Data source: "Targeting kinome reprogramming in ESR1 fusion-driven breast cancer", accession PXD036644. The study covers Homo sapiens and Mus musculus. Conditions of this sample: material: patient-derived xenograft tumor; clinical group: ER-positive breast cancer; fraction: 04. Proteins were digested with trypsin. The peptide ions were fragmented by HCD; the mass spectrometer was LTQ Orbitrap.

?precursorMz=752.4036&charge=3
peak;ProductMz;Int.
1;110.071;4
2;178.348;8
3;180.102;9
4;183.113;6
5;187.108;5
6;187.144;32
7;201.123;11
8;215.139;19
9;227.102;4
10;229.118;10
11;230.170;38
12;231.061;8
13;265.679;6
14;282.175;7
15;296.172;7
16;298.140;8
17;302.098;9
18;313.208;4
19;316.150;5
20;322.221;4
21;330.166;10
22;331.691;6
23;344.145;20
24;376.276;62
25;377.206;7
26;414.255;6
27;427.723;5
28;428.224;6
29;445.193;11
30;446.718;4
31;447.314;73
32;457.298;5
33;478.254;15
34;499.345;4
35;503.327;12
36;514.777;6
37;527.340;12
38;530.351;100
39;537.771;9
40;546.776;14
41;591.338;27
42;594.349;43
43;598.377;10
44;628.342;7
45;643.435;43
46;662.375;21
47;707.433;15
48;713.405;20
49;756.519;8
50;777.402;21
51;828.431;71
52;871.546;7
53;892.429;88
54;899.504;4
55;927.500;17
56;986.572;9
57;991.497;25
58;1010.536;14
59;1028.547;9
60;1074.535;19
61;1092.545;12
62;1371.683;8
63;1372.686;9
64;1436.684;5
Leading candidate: [TMT6plex]-M[Oxidation]TLADDVTLDDLIM[Oxidation]AK[TMT6plex]
Estimated confidence: 0.99
PTMs: a TMT 6/10/11-plex tag on the N-terminus, oxidation on M1, oxidation on M14 and a TMT 6/10/11-plex tag on K16; Elemental formula: C91[13C]8H169N19[15N]2O33S2; Calculated mass: 2254.1842 Da; Error: +2.1 ppm; Explained intensity: 78%; Cleavages seen: 12 of 15; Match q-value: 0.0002; Protein match: 26S proteasome regulatory subunit 4 (PSMC1, P62191); Neutral mass: 2254.189 Da
Peak labels:
m/z 530.35: y3-CH4SO
m/z 892.43: b6
m/z 447.31: y2
m/z 828.43: b6-CH4SO
m/z 376.28: y1
m/z 643.44: y4-CH4SO
m/z 594.35: y3
m/z 230.17: intact tag
m/z 591.34: b3
m/z 991.50: b7
m/z 662.38: b4
m/z 777.40: b5
m/z 713.41: b5-CH4SO
m/z 344.15: internal LDD
m/z 1074.54: b8-H2O
m/z 927.50: b7-CH4SO
m/z 707.43: y4
m/z 478.25: b2
m/z 1092.55: b8
m/z 527.34: b3-CH4SO
m/z 445.19: internal TLDD
m/z 598.38: b4-CH4SO
m/z 330.17: internal TLD
m/z 986.57: y7-CH4SO
m/z 1028.55: b8-CH4SO
m/z 302.10: internal ADD
m/z 1372.69: b11-CH4SO M+1
m/z 1371.68: b11-CH4SO
m/z 298.14: internal DVT-H2O
m/z 756.52: y5-CH4SO
m/z 871.55: y6-CH4SO
m/z 377.21: b1
m/z 414.26: b2-CH4SO
m/z 316.15: internal DVT